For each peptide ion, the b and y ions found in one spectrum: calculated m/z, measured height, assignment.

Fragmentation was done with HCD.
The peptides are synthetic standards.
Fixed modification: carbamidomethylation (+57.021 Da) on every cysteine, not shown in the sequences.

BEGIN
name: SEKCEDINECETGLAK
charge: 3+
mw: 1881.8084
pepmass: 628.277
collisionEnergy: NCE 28
Ion m/z|rel_int|annotation
749.2770|999|b_6
778.3763|914|y_7
618.3457|623|y_6
907.4189|513|y_8
147.1128|474|y_1
1021.4619|430|y_9
489.3031|409|y_5
862.3611|405|b_7
553.2269|332|b_9++
218.1499|254|y_2
388.2554|250|y_4
217.0819|208|b_2
833.8742|179|y_14++
389.6918|178|y_7++
634.2501|166|b_5
488.7057|164|b_8++
976.4041|143|b_8
375.1422|134|b_6++
511.2346|127|y_9++
173.0921|127|b_3++
END

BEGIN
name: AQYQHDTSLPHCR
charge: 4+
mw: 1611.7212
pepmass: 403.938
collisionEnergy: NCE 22
Ion m/z|rel_int|annotation
471.8824|999|y_11+++
472.2085|714|y_3
561.7591|244|y_9++
569.2613|234|y_4
285.1343|215|y_4++
200.1030|167|b_2
514.5687|124|y_12+++
374.8418|97|y_9+++
493.2296|73|y_8++
435.7162|51|y_7++
335.1496|29|y_2
417.5280|27|y_10+++
466.1989|22|b_8++
571.2673|16|b_10++
385.1923|14|y_6++
625.7884|13|y_10++
769.3774|11|y_6
870.4250|10|y_7
341.6763|9|y_5++
236.6079|7|y_3++
175.1190|6|y_1
707.3201|6|y_11++
END

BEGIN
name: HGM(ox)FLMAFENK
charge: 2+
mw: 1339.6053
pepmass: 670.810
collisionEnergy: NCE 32
Ion m/z|rel_int|annotation
261.1557|999|y_2
147.1128|942|y_1
195.0876|749|b_2
804.3531|507|b_7
608.3038|420|y_5
733.3160|391|b_6
602.2755|366|b_5
602.2805|366|y_10++
951.4216|359|b_8
1203.5537|322|y_10
1080.4641|275|b_9
537.2667|264|y_4
739.3444|233|y_6
489.1915|203|b_4
852.4284|178|y_7
390.1983|145|y_3
999.4968|135|y_8
342.1230|127|b_3
301.6414|110|b_5++
1194.5071|108|b_10
END

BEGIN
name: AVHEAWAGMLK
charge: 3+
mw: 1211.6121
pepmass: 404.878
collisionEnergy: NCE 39
Ion m/z|rel_int|annotation
147.1128|999|y_1
260.1969|418|y_2
308.1717|230|b_3
437.2143|217|b_4
448.2588|169|y_4
171.1128|130|b_2
519.2960|128|y_5
508.2514|93|b_5
391.2374|68|y_3
END

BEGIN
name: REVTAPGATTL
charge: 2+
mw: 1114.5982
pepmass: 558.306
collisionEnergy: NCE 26
Ion m/z|rel_int|annotation
557.3042|999|b_5
883.4632|838|b_9
782.4155|773|b_8
233.1496|666|y_2
559.3086|484|y_6
711.3784|254|b_7
984.5109|185|b_10
391.7114|184|b_8++
442.2352|156|b_9++
334.1973|148|y_3
132.1019|113|y_1
356.1928|94|b_7++
492.7591|93|b_10++
486.2671|83|b_4
385.2194|46|b_3
630.3457|37|y_7
654.3569|22|b_6
327.6821|21|b_6++
END

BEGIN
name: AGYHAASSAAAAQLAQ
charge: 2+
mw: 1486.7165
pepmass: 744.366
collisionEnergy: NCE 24
Ion m/z|rel_int|annotation
579.2703|999|b_13++
635.8124|897|b_14++
218.1135|538|y_2
147.0764|528|y_1
515.2410|514|b_12++
479.7225|414|b_11++
1157.5334|374|b_13
671.3309|338|b_15++
1270.6174|285|b_14
958.4377|282|b_11
1029.4749|277|b_12
331.1976|225|y_3
1341.6545|217|b_15
887.4006|211|b_10
459.2562|132|y_4
444.2039|107|b_10++
816.3635|88|b_9
530.2933|88|y_5
571.2623|66|b_6
500.2252|50|b_5
601.3304|42|y_6
745.3264|40|b_8
658.2944|39|b_7
672.3675|29|y_7
429.1881|21|b_4
743.4046|16|y_8
917.4687|8|y_10
408.6854|8|b_9++
830.4366|7|y_9
129.0659|6|b_2
680.3362|5|y_14++
1059.5430|4|y_12
END

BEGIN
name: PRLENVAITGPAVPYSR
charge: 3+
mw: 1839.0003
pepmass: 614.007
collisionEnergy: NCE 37
Ion m/z|rel_int|annotation
522.2671|999|y_4
780.4363|819|b_7
789.4254|622|y_7
947.4945|425|y_9
610.3307|425|b_5
610.3433|425|b_12++
846.4468|400|y_8
709.3992|389|b_6
175.1190|220|y_1
621.3355|207|y_5
692.3726|204|y_6
893.5203|188|b_8
355.2032|161|b_6++
305.6690|115|b_5++
1051.5895|114|b_10
1060.5786|100|y_10
261.6372|74|y_4++
390.7218|72|b_7++
496.2878|61|b_4
395.2163|54|y_7++
311.1714|49|y_5++
425.2143|44|y_3
526.2984|30|b_10++
END

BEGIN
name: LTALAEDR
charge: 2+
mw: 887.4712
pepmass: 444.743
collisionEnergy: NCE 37
Ion m/z|rel_int|annotation
674.3468|999|y_6
490.2256|653|y_4
175.1190|556|y_1
603.3097|507|y_5
775.3945|435|y_7
290.1459|419|y_2
215.1390|202|b_2
419.1885|149|y_3
286.1761|69|b_3
302.1585|11|y_5++
END

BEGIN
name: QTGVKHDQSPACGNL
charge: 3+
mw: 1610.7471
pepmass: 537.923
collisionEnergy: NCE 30
Ion m/z|rel_int|annotation
575.2860|999|b_11++
132.1019|423|y_1
740.8335|241|b_14++
683.8121|234|b_13++
655.3013|206|b_12++
491.2411|159|b_9++
981.4749|157|b_9
246.1448|137|y_2
230.1135|136|b_2
539.7675|111|b_10++
718.3188|76|y_7
766.3842|70|b_7
894.4428|55|b_8
1149.5647|54|b_11
386.2034|50|b_4
463.1969|47|y_4
303.1663|35|y_3
287.1350|35|b_3
631.2868|34|y_6
END

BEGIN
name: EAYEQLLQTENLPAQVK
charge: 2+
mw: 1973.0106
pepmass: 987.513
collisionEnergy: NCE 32
Ion m/z|rel_int|annotation
542.3297|999|y_5
999.5469|248|y_9
1240.6896|235|y_11
1127.6055|181|y_10
734.3356|130|b_6
201.0870|124|b_2
364.1503|112|b_3
655.4138|102|y_6
898.4993|97|y_8
769.4567|96|y_7
1353.7737|91|y_12
621.2515|80|b_5
493.1929|78|b_4
374.2398|68|y_3
246.1812|64|y_2
445.2769|52|y_4
147.1128|48|y_1
847.4196|44|b_7
1481.8323|30|y_13
975.4782|17|b_8
1076.5259|12|b_9
1432.6954|12|b_12
1610.8748|8|y_14
END

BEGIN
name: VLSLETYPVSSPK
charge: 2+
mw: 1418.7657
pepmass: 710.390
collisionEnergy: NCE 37
Ion m/z|rel_int|annotation
614.3508|999|y_6
213.1598|452|b_2
878.4618|334|y_8
1007.5044|279|y_9
244.1656|276|y_2
418.2296|260|y_4
1207.6205|247|y_11
777.4141|211|y_7
300.1918|210|b_3
331.1976|178|y_3
1120.5885|93|y_10
307.6790|37|y_6++
517.2980|17|y_5
147.1128|11|y_1
END

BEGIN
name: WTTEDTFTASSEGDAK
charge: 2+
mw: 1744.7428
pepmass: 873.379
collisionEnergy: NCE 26
Ion m/z|rel_int|annotation
865.3898|999|y_9
1012.4582|594|y_10
693.3050|562|y_7
1228.5328|536|y_12
764.3421|529|y_8
1458.6230|520|y_14
288.1343|506|b_2
1113.5059|448|y_11
1357.5754|257|y_13
606.2729|243|y_6
390.1983|168|y_4
218.1499|164|y_2
633.2515|144|b_5
729.8152|137|y_14++
734.2991|129|b_6
519.2409|102|y_5
147.1128|69|y_1
1559.6708|67|y_15
881.3676|62|b_7
518.2245|31|b_4
333.1768|26|y_3
1053.4524|24|b_9
780.3390|24|y_15++
389.1819|23|b_3
END

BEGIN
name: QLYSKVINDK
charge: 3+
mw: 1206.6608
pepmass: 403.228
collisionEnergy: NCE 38
Ion m/z|rel_int|annotation
147.1128|999|y_1
376.1827|968|y_3
262.1397|661|y_2
489.2667|660|y_4
588.3351|486|y_5
803.4622|81|y_7
716.4301|75|y_6
402.2347|49|y_7++
358.7187|47|y_6++
620.3402|42|b_5
242.1499|33|b_2
405.2133|32|b_3
483.7664|22|y_8++
END

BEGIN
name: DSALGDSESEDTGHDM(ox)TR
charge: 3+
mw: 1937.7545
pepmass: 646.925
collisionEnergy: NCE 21
Ion m/z|rel_int|annotation
776.7944|999|y_14++
833.3365|320|y_15++
274.1034|205|b_3
387.1874|122|b_4
690.7703|104|y_12++
748.2837|102|y_13++
868.8550|100|y_16++
203.0663|44|b_2
582.7329|30|y_10++
559.2358|23|b_6
444.2089|21|b_5
538.2290|14|y_4
END